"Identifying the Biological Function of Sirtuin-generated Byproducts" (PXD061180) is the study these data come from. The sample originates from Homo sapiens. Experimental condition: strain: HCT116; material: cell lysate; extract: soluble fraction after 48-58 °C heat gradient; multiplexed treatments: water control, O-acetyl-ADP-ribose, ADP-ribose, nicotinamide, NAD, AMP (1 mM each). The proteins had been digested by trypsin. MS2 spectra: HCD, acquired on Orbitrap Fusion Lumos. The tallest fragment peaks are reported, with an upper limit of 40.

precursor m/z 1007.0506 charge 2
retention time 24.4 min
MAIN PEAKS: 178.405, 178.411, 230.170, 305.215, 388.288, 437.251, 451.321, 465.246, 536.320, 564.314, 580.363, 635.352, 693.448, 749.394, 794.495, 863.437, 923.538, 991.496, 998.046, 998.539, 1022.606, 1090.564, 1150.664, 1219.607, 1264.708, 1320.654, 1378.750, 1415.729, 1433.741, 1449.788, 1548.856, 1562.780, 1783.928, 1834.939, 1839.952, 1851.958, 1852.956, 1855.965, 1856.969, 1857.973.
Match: [TMTpro]-C[Carbamidomethyl]VANNQVETLEK[TMTpro]
Match confidence: 99%
Other candidates: -
Elemental formula: C73[13C]14H147N19[15N]4O28S
Intensity explained: 75%
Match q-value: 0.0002
Assignments:
m/z 305.22: whole tag
m/z 437.25: a1
m/z 451.32: y1
m/z 465.25: b1
m/z 536.32: a2
m/z 564.31: b2
m/z 580.36: y2
m/z 635.35: b3
m/z 693.45: y3
m/z 749.39: b4
m/z 794.50: y4
m/z 863.44: b5
m/z 923.54: y5
m/z 991.50: b6
m/z 998.05: prec-H2O^2
m/z 998.54: prec-NH3^2
m/z 1022.61: y6
m/z 1090.56: b7
m/z 1150.66: y7
m/z 1219.61: b8
m/z 1264.71: y8
m/z 1320.65: b9
m/z 1378.75: y9
m/z 1415.73: b10-H2O
m/z 1433.74: b10
m/z 1449.79: y10
m/z 1548.86: y11
m/z 1562.78: b11